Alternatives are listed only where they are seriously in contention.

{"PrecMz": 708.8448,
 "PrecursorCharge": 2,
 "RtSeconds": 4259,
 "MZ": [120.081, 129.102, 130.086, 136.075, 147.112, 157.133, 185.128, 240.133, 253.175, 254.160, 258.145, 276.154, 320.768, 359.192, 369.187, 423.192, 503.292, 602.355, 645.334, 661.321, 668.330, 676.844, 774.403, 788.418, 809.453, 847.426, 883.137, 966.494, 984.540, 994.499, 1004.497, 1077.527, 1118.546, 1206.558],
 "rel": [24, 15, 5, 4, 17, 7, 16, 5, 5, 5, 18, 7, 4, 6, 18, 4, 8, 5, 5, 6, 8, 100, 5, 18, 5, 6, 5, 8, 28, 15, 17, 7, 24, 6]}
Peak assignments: 676.844 precursor-64^2, 120.081 imm. F, 369.187 b3, 258.145 y2-18, 147.112 y1, 994.499 b8, 129.102 y1-18, 276.154 y2, 1077.527 b9-64, 359.192 y3-64, 847.426 b7, 130.086 y1-17, 254.160 b2, 645.334 b5, 423.192 y3, 136.075 imm. Y
Best match: RPDYITTFM(+15.99)EK
Estimated confidence: 0.99
Molecular formula: C63H97N15O20S
Precursor mass error: -0.3 ppm
Intensity explained: 59%
Backbone bonds with an ion: 7 of 10
Observed mass: 1415.675 Da
Order not fixed by the main ion series: R1-P2, Y4-I5

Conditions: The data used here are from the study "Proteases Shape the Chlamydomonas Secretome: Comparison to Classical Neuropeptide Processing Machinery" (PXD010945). The analysed material came from Chlamydomonas reinhardtii. Experimental condition: material: soluble secretome of mating gametes; extract: SDS-PAGE gel slice, tryptic digest. Cleavage enzyme: trypsin. The spectra were recorded on Orbitrap Fusion.